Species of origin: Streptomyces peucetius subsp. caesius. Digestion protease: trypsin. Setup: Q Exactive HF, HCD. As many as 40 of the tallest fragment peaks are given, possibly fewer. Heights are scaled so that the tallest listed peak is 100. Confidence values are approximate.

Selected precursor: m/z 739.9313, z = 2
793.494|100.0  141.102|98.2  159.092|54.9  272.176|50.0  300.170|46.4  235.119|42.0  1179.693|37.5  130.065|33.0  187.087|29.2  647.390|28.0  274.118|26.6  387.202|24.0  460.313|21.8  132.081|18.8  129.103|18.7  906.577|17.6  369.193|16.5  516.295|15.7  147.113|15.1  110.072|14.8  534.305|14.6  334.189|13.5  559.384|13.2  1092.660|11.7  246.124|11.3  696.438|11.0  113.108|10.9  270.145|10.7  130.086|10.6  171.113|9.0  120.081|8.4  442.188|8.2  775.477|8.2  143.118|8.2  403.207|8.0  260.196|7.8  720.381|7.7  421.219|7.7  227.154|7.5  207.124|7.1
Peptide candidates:
#1 LWSWLPHVSLLK | 99%
PTMs: none | Calculated monoisotopic mass: 1477.8446 Da | Precursor mass error: +2.4 ppm | Backbone bonds with an ion: 9 of 11 | Measured neutral mass: 1477.848 Da | Order not shown by the fragments: L1-W2, S9-L10
Fragment ions:
y7	793.494
W immonium	159.092
a2	272.176
b2	300.170
PH internal	235.119
y10	1179.693
PHVSLL internal	647.390
WS internal	274.118
b3	387.202
y4	460.313
y1-H2O	129.103
y8	906.577
b3-H2O	369.193
y1	147.113
H immonium	110.072
PHVSL internal	534.305
PHV internal	334.189
y5	559.384
y9	1092.660
WS-CO internal	246.124
y6	696.438
y1-NH3	130.086
y7-H2O	775.477
y2	260.196
PHVS internal	421.219
PH-CO internal	207.124